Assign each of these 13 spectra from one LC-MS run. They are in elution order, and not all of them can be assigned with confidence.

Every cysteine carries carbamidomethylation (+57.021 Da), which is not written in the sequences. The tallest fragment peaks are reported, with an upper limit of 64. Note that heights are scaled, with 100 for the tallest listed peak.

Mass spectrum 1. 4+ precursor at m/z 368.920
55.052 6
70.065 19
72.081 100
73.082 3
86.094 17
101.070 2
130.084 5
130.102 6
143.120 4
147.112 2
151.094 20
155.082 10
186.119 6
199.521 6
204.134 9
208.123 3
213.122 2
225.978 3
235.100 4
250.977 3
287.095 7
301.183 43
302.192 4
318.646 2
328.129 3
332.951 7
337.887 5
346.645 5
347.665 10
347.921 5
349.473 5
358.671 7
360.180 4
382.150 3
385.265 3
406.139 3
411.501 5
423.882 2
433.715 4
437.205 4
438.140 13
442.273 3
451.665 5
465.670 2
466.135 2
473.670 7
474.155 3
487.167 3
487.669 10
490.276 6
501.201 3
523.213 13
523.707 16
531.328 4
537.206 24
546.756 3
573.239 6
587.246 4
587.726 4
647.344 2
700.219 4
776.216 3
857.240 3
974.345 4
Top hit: YAQEDETVVVPGK, carrying a calcium ion in place of two protons (+37.947 Da) at an undetermined site
Probability correct: 40%
Other contenders: none close
Annotated peaks: [(70.07, "P immonium"), (72.08, "V immonium"), (101.07, "Q immonium"), (130.08, "y1-NH3"), (147.11, "y1"), (151.09, "y3 2+"), (204.13, "y2"), (301.18, "y3"), (433.72, "y8 2+"), (546.76, "y10-H2O 2+"), (974.35, "b8")]

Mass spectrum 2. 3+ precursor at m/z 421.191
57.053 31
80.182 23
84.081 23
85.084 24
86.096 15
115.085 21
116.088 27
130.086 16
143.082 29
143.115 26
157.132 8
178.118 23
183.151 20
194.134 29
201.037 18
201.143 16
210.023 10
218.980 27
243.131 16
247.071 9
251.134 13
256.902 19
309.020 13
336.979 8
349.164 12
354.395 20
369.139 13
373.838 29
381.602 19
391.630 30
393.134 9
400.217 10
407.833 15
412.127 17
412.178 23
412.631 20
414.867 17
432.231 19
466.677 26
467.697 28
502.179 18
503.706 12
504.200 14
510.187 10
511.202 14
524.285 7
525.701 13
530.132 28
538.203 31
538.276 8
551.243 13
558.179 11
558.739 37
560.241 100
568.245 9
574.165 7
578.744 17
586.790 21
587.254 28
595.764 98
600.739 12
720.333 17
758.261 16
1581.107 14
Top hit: no confident match

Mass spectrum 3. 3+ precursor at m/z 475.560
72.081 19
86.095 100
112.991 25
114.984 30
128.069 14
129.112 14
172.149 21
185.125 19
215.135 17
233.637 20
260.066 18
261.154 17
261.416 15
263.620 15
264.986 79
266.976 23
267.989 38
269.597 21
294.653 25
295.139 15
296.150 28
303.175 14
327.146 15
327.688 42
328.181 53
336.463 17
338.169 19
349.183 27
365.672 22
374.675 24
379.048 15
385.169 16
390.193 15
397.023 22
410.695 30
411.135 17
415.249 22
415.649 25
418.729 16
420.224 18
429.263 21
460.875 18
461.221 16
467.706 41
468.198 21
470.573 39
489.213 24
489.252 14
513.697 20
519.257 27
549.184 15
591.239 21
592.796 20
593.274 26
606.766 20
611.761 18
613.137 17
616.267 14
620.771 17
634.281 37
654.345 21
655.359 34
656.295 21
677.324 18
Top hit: no reliable match

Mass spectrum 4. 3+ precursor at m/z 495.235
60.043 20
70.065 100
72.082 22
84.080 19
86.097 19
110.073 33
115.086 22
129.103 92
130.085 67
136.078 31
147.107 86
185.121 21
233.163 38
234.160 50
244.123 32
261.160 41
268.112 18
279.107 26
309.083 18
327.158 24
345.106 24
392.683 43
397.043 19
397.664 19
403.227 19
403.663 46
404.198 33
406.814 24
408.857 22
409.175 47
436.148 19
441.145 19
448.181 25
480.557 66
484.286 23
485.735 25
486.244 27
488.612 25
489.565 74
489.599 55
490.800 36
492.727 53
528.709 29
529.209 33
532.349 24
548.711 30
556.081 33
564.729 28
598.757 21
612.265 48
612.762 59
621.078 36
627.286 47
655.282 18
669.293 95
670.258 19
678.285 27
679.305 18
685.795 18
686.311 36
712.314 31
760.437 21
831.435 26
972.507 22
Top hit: LFHETQFDAPLK plus a calcium ion in place of two protons (+37.947 Da), site not determined
Probability correct: 90%
Other contenders: none close
Annotated peaks: [(70.07, "P immonium"), (84.08, "K-NH3 immonium"), (86.10, "L/I immonium"), (110.07, "H immonium"), (129.10, "y1-H2O"), (130.09, "y1-NH3"), (233.16, "a2"), (261.16, "b2"), (397.66, "b6 2+"), (489.57, "precursor-NH3 3+"), (528.71, "b8 2+"), (529.21, "b8 2+ iso1"), (612.27, "y10 2+"), (612.76, "b10 2+"), (669.29, "b11 2+"), (685.80, "y11 2+")]

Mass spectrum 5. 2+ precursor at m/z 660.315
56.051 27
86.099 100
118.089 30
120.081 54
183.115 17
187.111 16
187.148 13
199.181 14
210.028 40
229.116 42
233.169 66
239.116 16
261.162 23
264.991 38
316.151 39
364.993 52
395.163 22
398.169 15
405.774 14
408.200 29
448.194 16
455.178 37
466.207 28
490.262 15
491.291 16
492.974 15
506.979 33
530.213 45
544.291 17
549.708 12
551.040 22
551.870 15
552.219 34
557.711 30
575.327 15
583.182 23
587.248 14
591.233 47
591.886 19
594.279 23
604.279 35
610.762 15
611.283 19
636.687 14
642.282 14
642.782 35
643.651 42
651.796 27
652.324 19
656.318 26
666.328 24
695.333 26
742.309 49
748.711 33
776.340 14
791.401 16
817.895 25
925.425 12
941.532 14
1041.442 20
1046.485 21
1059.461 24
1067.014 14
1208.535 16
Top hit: not identified

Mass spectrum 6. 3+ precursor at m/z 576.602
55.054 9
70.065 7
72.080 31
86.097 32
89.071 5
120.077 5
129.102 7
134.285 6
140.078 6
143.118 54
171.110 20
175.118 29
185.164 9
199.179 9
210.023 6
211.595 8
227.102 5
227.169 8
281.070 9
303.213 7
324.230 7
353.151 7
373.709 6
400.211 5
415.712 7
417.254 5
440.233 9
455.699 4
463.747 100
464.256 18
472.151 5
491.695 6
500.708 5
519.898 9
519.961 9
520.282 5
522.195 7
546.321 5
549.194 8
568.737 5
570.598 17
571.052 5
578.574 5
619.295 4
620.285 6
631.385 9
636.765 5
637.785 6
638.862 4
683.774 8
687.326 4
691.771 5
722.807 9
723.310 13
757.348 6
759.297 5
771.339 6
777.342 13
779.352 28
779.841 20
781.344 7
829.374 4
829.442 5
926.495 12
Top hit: AVLGDMELDDTLNKR + a calcium ion in place of two protons (+37.947 Da) (site open)
Probability correct: 90%
Other contenders: none close
Protein: Phosphoesterase (hflC, I3R2N0) | Position in protein: 130-144 | Protein's organism: Haloferax mediterranei
Annotated peaks: [(72.08, "V immonium"), (86.10, "L/I immonium"), (143.12, "a2"), (171.11, "b2"), (175.12, "y1"), (303.21, "y2"), (373.71, "y6 2+"), (417.25, "y3"), (519.90, "y13 3+"), (570.60, "precursor-H2O 3+"), (631.39, "y5"), (722.81, "y12 2+"), (723.31, "y12 2+ iso1"), (777.34, "b14 2+"), (779.35, "y13 2+")]

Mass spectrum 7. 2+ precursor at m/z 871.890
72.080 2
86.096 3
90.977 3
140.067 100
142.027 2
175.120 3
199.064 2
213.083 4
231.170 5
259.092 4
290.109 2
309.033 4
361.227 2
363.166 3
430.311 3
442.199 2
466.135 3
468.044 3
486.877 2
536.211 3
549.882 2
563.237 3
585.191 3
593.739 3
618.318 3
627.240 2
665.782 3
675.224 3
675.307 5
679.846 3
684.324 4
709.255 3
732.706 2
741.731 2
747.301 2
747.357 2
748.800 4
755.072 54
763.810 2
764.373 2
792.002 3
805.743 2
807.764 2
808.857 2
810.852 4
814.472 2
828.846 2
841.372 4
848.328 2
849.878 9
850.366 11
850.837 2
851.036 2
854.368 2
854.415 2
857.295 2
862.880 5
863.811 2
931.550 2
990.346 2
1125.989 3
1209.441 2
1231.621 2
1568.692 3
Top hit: no confident match

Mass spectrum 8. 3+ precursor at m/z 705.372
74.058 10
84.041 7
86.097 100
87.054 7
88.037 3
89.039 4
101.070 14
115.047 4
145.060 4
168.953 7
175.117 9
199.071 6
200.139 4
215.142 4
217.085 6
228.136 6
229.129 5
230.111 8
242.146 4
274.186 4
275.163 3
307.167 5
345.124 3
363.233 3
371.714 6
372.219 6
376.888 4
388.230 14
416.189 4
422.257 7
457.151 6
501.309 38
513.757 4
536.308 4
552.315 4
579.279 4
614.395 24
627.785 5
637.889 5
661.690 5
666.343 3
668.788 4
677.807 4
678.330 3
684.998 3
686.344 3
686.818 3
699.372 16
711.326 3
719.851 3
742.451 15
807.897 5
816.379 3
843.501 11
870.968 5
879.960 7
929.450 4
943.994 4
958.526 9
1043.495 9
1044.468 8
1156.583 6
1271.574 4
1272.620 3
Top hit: (carb)-AIQTLKDDDIDTQLINVR
Probability correct: 85%
Other contenders: none close
Backbone bonds with an ion: 11 of 17 | Protein: Adhesin (znuA, I3R775) | Position in protein: 120-137 | Protein's organism: Haloferax mediterranei
Annotated peaks: [(86.10, "L/I immonium"), (87.05, "a1"), (101.07, "Q immonium"), (175.12, "y1"), (200.14, "a2"), (228.14, "b2"), (230.11, "int(QT)"), (242.15, "int(IQ)"), (274.19, "y2"), (388.23, "y3"), (422.26, "y7 2+"), (501.31, "y4"), (536.31, "y9 2+"), (552.32, "b5-H2O"), (614.40, "y5"), (627.79, "b11-NH3 2+"), (678.33, "b12-NH3 2+"), (686.82, "b12 2+"), (699.37, "precursor-H2O 3+"), (742.45, "y6"), (843.50, "y7"), (870.97, "y15-H2O 2+"), (879.96, "y15 2+"), (943.99, "y16 2+"), (958.53, "y8"), (1043.50, "b9"), (1156.58, "b10")]

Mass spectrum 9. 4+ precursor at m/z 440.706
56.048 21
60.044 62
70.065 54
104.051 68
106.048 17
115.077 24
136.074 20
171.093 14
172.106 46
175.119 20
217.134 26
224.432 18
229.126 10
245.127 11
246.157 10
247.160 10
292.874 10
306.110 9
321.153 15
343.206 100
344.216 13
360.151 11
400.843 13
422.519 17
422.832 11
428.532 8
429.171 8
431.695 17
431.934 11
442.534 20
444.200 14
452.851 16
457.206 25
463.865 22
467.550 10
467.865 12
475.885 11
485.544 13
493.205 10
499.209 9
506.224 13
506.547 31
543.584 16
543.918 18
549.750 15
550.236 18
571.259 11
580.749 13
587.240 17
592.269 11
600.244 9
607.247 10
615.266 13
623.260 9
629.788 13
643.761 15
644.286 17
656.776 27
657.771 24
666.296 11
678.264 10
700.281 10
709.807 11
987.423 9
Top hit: MLDLPVYDLMTSPAR + a calcium ion in place of two protons (+37.947 Da) (site open)
Probability correct: 40%
Other contenders: none close
Annotated peaks: [(60.04, "S immonium"), (70.07, "P immonium"), (104.05, "M immonium"), (136.07, "Y immonium"), (172.11, "y3 2+"), (175.12, "y1"), (217.13, "a2"), (229.13, "y2-NH3"), (246.16, "y2"), (343.21, "y3"), (587.24, "y10-NH3 2+"), (644.29, "y11 2+")]

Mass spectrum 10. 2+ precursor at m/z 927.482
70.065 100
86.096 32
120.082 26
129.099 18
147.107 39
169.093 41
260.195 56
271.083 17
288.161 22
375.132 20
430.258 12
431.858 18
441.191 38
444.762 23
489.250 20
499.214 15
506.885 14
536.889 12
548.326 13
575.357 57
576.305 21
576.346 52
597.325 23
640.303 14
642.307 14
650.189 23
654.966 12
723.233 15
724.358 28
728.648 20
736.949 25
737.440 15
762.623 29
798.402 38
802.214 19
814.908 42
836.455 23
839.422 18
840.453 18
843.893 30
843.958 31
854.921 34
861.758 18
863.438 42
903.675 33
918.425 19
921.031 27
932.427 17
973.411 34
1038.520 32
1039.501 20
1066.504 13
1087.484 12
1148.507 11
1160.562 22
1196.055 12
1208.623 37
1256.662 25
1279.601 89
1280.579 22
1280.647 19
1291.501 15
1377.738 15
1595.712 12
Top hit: unassigned

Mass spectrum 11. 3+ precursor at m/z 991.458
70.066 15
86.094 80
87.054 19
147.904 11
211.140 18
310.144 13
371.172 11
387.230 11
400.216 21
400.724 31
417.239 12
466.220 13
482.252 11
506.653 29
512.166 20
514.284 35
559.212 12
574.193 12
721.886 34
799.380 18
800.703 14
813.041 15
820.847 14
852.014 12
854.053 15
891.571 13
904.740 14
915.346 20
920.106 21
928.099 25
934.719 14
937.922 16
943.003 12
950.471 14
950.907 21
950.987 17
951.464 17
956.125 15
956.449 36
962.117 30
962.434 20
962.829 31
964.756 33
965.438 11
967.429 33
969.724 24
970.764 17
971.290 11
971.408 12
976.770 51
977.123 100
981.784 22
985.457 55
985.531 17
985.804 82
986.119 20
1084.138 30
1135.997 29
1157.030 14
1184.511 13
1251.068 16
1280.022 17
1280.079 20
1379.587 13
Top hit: ITAEGTSFLDNAASDVLSDLDRPELER + a calcium ion in place of two protons (+37.947 Da) (site open)
Probability correct: 40%
Other contenders: none close
Annotated peaks: [(70.07, "P immonium"), (86.09, "L/I immonium"), (87.05, "N immonium"), (400.22, "y3-NH3"), (417.24, "y3"), (514.28, "y8 2+"), (950.47, "y17 2+"), (985.46, "precursor-H2O 3+"), (1157.03, "y20 2+"), (1251.07, "y22 2+")]

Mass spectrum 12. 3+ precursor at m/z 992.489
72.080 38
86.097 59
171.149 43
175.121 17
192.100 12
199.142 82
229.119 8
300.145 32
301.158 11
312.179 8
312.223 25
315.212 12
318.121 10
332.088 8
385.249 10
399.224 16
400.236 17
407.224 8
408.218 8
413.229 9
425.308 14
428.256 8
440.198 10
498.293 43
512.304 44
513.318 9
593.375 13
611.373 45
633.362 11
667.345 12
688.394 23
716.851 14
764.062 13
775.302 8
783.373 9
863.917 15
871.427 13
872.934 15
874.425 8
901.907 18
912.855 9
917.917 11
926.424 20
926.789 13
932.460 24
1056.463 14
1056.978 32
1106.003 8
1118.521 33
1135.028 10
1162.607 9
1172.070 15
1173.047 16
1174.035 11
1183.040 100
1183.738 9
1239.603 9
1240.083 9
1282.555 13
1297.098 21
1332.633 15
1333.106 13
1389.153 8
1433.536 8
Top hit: VVIADLPGVADDELDVTLDADESALELR plus a sodium ion in place of a proton (+21.982 Da), site not determined
Probability correct: 40%
Other contenders: none close
Annotated peaks: [(72.08, "V immonium"), (86.10, "L/I immonium"), (171.15, "a2"), (175.12, "y1"), (199.14, "b2"), (312.22, "b3"), (399.22, "y3-H2O"), (498.29, "b5"), (512.30, "y4-H2O"), (611.37, "b6"), (688.39, "y6"), (932.46, "y8"), (1056.46, "y19 2+"), (1106.00, "y20 2+"), (1118.52, "y10"), (1174.04, "y22-H2O 2+"), (1183.04, "y22 2+"), (1239.60, "y23 2+"), (1297.10, "y24 2+"), (1332.63, "y25 2+"), (1389.15, "y26 2+")]

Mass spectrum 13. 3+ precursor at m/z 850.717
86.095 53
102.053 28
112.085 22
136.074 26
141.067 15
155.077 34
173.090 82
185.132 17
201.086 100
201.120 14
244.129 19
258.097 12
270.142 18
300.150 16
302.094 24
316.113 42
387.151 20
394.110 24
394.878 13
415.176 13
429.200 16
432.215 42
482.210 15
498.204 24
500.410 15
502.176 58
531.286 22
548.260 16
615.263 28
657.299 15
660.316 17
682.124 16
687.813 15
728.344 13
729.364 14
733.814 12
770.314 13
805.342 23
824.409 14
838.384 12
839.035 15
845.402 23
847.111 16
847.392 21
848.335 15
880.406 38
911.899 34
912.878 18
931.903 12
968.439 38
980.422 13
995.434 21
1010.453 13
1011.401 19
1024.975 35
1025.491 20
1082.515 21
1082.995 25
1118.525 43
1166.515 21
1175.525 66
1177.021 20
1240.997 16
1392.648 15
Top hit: AEDADLLETILADYDGYEVAGER and a sodium ion in place of a proton (+21.982 Da), position not fixed by the fragments
Probability correct: 90%
Other contenders: none close
Protein: A-type ATP synthase subunit E (atpE, I3R1C8) | Position in protein: 128-150 | Protein's organism: Haloferax mediterranei
Annotated peaks: [(86.10, "L/I immonium"), (102.05, "E immonium"), (112.09, "R-NH3 immonium"), (136.07, "Y immonium"), (173.09, "a2"), (201.09, "b2"), (316.11, "b3"), (387.15, "b4"), (432.22, "y4"), (502.18, "b5"), (531.29, "y5"), (615.26, "b6"), (728.34, "b7"), (838.38, "y15-H2O 2+"), (847.39, "y15 2+"), (880.41, "y8"), (911.90, "y16 2+"), (968.44, "y17 2+"), (995.43, "y9"), (1024.98, "y18 2+"), (1082.52, "y19 2+"), (1166.52, "y21-H2O 2+"), (1175.53, "y21 2+"), (1392.65, "b13")]

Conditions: The sample derives from Haloferax mediterranei ATCC 33500. Sample conditions: strain: R-4 (ATCC 33500); material: membrane fraction (detergent micelles); genotype: wild type; treatment: anaerobic with 50 mM nitrate (denitrifying); time: 6 days anaerobic incubation; medium: 20% salt water with 0.5% yeast extract; extract: Triton X-100 solubilised membrane proteins; method: reversed-phase peptide LC, positive ESI QTOF, Auto MS/MS. Protein digestion was performed with trypsin. The experiment used CID for fragmentation.